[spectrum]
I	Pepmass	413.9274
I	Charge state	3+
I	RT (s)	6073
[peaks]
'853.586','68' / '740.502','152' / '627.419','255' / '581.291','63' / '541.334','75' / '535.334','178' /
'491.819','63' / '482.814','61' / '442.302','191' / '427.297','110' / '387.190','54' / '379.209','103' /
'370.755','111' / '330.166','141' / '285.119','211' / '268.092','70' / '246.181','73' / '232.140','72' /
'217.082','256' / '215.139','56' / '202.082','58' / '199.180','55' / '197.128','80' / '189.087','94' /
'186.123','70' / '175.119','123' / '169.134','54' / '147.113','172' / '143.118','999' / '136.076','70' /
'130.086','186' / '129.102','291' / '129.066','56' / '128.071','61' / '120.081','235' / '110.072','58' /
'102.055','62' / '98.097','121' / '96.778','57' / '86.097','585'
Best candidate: (cam)-LSELLGKPVVK
Est. probability: 0.85
Not ruled out: other 0.15
Modifications: carbamidomethylation on the N-terminus | Elemental formula: C57H102N14O16 | Theoretical neutral mass: 1238.7598 Da | Mass error: +0.4 ppm | Explained intensity: 74% | Bond coverage: 8 of 10 | Order not shown by the fragments: G6-K7, P8-V9
What each peak is: [(147.113, "y1"), (246.181, "y2"), (442.302, "y4"), (627.419, "y6"), (740.502, "y7"), (370.755, "y7++"), (853.586, "y8"), (427.297, "y8++"), (491.819, "y9++"), (535.334, "y10++"), (387.190, "b3"), (129.102, "y1-H2O"), (130.086, "y1-NH3"), (482.814, "y9-H2O++"), (143.118, "a1"), (169.134, "internal PV-CO"), (186.123, "internal GK"), (189.087, "internal SE-CO"), (197.128, "internal PV"), (217.082, "internal SE"), (330.166, "internal SEL"), (86.097, "Imm-L/I"), (102.055, "Imm-E")]

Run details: The digesting enzyme was trypsin. Acquisition details: instrument Q Exactive, fragmentation HCD.